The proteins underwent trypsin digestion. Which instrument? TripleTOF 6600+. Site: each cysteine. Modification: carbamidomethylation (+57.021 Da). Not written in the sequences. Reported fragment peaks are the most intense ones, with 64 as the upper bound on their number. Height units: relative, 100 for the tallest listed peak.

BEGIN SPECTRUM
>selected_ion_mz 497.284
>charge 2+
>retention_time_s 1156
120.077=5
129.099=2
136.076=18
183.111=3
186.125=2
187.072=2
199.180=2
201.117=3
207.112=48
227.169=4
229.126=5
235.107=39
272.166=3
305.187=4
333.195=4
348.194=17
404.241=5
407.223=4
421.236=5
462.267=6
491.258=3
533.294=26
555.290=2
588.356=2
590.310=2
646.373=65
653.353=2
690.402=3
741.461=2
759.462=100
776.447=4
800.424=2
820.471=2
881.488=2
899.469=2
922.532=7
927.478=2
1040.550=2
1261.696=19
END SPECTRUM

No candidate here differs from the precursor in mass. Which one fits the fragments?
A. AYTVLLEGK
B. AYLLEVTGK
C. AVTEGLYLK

The answer is B, AYLLEVTGK. A count of matched b and y ions gives 3 for A, 8 for B and 1 for C.

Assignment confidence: 99%
Ions assigned: 136.08 is immonium Y | 186.13 is y2-H2O | 207.11 is a2 | 235.11 is b2 | 305.19 is y3 | 348.19 is b3 | 533.29 is y5 | 590.31 is b5 | 646.37 is y6 | 741.46 is y7-H2O | 759.46 is y7 | 922.53 is y8